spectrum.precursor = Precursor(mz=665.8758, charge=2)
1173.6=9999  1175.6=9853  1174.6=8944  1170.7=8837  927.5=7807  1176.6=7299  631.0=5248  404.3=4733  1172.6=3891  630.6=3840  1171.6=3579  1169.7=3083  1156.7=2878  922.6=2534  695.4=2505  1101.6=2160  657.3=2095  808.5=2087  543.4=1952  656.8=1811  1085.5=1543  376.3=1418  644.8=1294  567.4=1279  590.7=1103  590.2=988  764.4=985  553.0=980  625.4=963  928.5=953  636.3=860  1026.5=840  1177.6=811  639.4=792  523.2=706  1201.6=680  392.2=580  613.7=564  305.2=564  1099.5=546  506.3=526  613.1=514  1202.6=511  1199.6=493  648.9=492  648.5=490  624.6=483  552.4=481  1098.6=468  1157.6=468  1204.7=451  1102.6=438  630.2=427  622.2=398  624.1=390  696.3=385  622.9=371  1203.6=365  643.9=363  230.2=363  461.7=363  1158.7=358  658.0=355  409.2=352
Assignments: y3 +YAR 409.2 | y4 +N 523.2 | y5 +I 636.3 | y6 +Q 764.4 | y7 +Y 927.5 | b1 +(tmtpro)-V 404.3 | b2 +Y 567.4 | b3 +Q 695.4 | b4 +I 808.5 | b5 +N 922.6 | b6 +Y 1085.5 | b7 +A 1156.7 | y3-NH3 392.2 | y4-NH3 506.3 | a1 376.3 | parent-H2O(2+) 656.8 | b3 iso1 696.3 | y7 iso1 928.5 | b7 iso1 1157.6
Best hit: (tmtpro)-VYQINYAR
Est. probability: 99%
Other contenders: none
Calculated monoisotopic mass: 1329.7366 Da | Intensity explained: 28% | Protein's organism: Streptomyces formicae | Neutral mass: 1329.737 Da | Order not fixed by the main ion series: none

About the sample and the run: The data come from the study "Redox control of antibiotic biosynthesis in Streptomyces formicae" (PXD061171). Source organism: Streptomyces formicae. Conditions of this sample: material: whole-cell biomass; medium: SFM agar; time: 5 days growth. The protein sample was treated with trypsin for digestion. Precursors were fragmented using CID; instrument: Orbitrap Eclipse. The fragment scans are low resolution (about ±0.5 m/z).